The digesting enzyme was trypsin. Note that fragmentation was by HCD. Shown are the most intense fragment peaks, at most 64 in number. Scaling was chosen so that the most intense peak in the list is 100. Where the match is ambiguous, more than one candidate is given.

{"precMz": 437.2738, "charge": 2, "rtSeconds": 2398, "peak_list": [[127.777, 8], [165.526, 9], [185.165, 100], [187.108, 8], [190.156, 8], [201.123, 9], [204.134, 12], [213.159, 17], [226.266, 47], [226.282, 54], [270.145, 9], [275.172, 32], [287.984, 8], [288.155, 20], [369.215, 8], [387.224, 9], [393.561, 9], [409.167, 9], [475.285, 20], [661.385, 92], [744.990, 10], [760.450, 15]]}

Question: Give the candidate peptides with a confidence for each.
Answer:
1) LVSVTVAGK - confident

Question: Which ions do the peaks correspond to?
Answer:
a2: 185.165
y2-17: 187.108
internal VT: 201.123
y2: 204.134
b2: 213.159
internal SVT-18: 270.145
y3: 275.172
internal SVT: 288.155
internal VSVT: 387.224
y5: 475.285
y7: 661.385
y8: 760.450

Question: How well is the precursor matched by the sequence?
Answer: The theoretical value, m/z 437.2738, yields a relative error of -0.1 ppm.

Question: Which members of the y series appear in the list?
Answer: y2, y3, y5, y7 and y8.

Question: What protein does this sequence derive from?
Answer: Uncharacterized protein (CHLRE_04g213251v5, A0A2K3DTW6, Chlamydomonas reinhardtii), residues 155 to 163.

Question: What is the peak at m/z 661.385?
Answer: m/z 661.385 = y7; the last 7 residues (SVTVAGK), charge 1+.